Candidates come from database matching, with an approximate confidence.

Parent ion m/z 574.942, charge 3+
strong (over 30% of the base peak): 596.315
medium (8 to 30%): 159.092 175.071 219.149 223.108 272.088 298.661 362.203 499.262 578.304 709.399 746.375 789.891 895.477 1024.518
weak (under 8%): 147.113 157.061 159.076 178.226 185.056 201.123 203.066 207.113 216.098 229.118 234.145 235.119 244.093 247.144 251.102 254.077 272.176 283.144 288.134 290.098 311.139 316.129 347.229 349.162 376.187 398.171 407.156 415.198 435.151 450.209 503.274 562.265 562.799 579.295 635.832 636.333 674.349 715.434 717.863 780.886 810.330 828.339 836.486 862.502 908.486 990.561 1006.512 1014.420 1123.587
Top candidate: N[Deamidated]SSYFVEWIPHNTK
Confidence: 0.99
Formula: C80H111N19O24
Calculated mass: 1721.8049 Da
Intensity explained: 80%
Precursor neutral mass: 1721.804 Da
Residues whose order the peaks leave open: N1-S2, N12-T13
Peak labels: [(147.113, "y1"), (159.092, "imm(W)"), (175.071, "a2"), (185.056, "b2-H2O"), (201.123, "int(VE-CO)"), (203.066, "b2"), (216.098, "int(NT)"), (219.149, "int(FV-CO)"), (223.108, "int(SY-CO)"), (229.118, "int(VE)"), (235.119, "int(PH)"), (247.144, "int(FV)"), (251.102, "int(SY)"), (272.088, "b3-H2O"), (283.144, "int(YF-CO)"), (288.134, "int(EW-CO)"), (290.098, "b3"), (298.661, "y5 2+"), (311.139, "int(YF)"), (316.129, "int(EW)"), (349.162, "int(PHN)"), (362.203, "y3"), (376.187, "int(FVE)"), (398.171, "int(SYF)"), (415.198, "int(VEW)"), (435.151, "b4-H2O"), (450.209, "int(PHNT)"), (499.262, "y4"), (562.265, "int(FVEW)"), (578.304, "y5-H2O"), (596.315, "y5"), (635.832, "y10 2+"), (636.333, "y10 2+ M+1"), (709.399, "y6"), (810.330, "b7-H2O"), (828.339, "b7"), (895.477, "y7"), (1006.512, "y8-H2O"), (1014.420, "b8"), (1024.518, "y8"), (1123.587, "y9")]

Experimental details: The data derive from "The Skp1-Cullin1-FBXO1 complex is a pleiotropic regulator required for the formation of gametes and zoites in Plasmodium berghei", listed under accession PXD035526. Derived from Plasmodium berghei anka. Formaldehyde-fixed parasites lysed in RIPA, anti-HA magnetic bead immunoprecipitation, on-bead urea reduction/alkylation and trypsin digestion, C18 desalting; nanoLC-ESI-MS/MS DDA on Q Exactive Plus or Orbitrap Fusion Lumos, 90 min C18 gradient.